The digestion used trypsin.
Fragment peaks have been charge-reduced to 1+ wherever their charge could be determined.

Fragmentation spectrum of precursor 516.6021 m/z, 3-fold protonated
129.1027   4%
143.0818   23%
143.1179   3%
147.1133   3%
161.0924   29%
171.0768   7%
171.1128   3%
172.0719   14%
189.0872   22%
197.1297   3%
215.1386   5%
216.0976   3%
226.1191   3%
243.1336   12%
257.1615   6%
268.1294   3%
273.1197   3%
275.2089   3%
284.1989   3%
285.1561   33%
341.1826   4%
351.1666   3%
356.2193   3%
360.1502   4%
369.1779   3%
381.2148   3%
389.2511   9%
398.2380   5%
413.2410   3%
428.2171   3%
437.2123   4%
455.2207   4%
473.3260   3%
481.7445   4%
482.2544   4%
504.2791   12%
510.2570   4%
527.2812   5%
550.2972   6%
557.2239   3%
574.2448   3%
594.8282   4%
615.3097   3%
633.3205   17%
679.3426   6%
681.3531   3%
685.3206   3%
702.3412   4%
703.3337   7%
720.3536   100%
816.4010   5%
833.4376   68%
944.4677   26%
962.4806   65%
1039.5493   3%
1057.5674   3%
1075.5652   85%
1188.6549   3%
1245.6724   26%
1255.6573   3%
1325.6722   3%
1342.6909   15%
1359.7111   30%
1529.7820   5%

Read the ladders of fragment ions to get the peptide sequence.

With m/z 516.6021 and charge 3+, the precursor has a neutral mass of 1546.784 Da.

y series, C-terminal residue first, counted from water plus a proton (19.018):
y1 147.1133: +128.0955 = K
y2 275.2089: +128.0956 = K
y3 389.2511: +114.0422 = N
y4 504.2791: +115.0280 = D
y5 633.3205: +129.0414 = E
y6 720.3536: +87.0331 = S
y7 833.4376: +113.0840 = L/I
y8 962.4806: +129.0430 = E
y9 1075.5652: +113.0846 = L/I
y10 1188.6549: +113.0897 = L/I
y11 1245.6724: +57.0175 = G
y12 1359.7111: +114.0387 = N
Mass difference, last y ion to MH+: 188.08 = possibly G + M, or S + T

b series read N-terminus first; origin at a proton (1.007):
b2 189.0872: +188.0799 = possibly G + M, or S + T
b4 360.1502: +171.0630 = possibly G + N

Result: <188.0799>NGLLELSEDNKK, incomplete where a mass is shown. Each L may be isoleucine.

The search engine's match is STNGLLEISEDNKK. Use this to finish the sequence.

The gap of 188.0799 is ST, calculated 188.080.
The whole peptide comes to 1546.784 Da, against 1546.784 measured.

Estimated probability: 0.99
Peaks accounted for: 147.1133 [y1+], 275.2089 [y2+], 389.2511 [y3+], 504.2791 [y4+], 633.3205 [y5+], 720.3536 [y6+], 833.4376 [y7+], 962.4806 [y8+], 481.7445 [y8++], 1075.5652 [y9+], 1188.6549 [y10+], 594.8282 [y10++], 1245.6724 [y11+], 1359.7111 [y12+], 189.0872 [b2+], 360.1502 [b4+], 129.1027 [y1-H2O+], 615.3097 [y5-H2O+], 702.3412 [y6-H2O+], 703.3337 [y6-NH3+], 944.4677 [y8-H2O+], 1342.6909 [y12-NH3+], 171.0768 [b2-H2O+], 455.2207 [b5-H2O+], 161.0924 [a2+], 143.1179 [GL-CO internal], 171.1128 [GL internal], 172.0719 [NG internal], 215.1386 [LE-CO internal], 216.0976 [TN internal], 243.1336 [LE internal], 273.1197 [TNG internal], 284.1989 [GLL internal], 285.1561 [NGL internal], 356.2193 [LLE internal], 398.2380 [NGLL internal], 413.2410 [GLLE internal]